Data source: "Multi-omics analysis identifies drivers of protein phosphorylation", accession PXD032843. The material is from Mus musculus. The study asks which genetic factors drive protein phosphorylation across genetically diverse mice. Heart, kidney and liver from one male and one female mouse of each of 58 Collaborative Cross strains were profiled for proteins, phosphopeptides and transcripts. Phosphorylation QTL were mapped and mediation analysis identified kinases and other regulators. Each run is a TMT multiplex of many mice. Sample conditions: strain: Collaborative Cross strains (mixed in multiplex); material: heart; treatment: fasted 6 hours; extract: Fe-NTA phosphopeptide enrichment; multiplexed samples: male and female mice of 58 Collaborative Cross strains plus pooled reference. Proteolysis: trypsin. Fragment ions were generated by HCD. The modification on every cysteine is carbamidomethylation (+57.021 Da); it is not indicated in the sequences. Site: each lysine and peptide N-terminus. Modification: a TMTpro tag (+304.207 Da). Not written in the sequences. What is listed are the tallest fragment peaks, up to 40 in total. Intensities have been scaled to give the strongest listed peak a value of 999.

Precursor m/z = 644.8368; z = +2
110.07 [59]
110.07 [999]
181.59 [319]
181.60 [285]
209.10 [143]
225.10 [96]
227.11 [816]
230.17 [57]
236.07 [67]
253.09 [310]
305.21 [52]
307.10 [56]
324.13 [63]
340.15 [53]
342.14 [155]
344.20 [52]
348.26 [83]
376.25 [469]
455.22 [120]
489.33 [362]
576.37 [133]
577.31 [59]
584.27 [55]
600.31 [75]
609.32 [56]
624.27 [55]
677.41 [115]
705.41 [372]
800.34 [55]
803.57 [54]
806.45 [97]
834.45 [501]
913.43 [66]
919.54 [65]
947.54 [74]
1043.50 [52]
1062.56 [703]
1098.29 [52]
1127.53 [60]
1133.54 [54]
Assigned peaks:
227.11 → y2
342.14 → y3
455.22 → y4
584.27 → y5
800.34 → y7
913.43 → y8
376.25 → b1
489.33 → b2
576.37 → b3
705.41 → b4
834.45 → b5
947.54 → b6
1062.56 → b7
600.31 → b8(2+)
209.10 → y2-H2O
324.13 → y3-H2O
348.26 → a1
677.41 → a4
806.45 → a5
919.54 → a6
225.10 → DH-CO internal
253.09 → DH internal
110.07 → H immonium
305.21 → whole tag
Suggested sequence: AISEELDHA [firm]
Elemental formula: C49[13C]7H90N12[15N]2O20
Theoretical neutral mass: 1287.6631 Da
Precursor error: -3.2 ppm
Protein: Tropomyosin alpha-1 chain (Tpm1, P58771)
Residues: 269-277
Specificity: one end was not made by the enzyme
Order not fixed by the main ion series: none